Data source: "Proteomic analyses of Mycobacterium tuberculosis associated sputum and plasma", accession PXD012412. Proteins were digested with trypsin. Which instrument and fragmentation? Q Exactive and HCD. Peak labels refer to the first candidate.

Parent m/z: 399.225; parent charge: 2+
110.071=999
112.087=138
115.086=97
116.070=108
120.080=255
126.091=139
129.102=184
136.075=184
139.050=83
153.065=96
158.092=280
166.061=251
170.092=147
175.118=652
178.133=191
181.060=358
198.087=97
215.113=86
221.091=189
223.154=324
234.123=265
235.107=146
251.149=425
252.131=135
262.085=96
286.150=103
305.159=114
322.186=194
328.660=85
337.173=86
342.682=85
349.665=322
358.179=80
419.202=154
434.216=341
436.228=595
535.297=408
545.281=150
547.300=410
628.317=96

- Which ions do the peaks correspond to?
  110.07 -> Imm-H, 112.09 -> Imm-R-17, 158.09 -> y1-17, 175.12 -> y1, 215.11 -> y2-17, 223.15 -> a2, 251.15 -> b2, 286.15 -> y3-17, 342.68 -> y6^2+, 434.22 -> y4, 547.30 -> y5

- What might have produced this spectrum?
  * LHIMAGR (prob. 99%)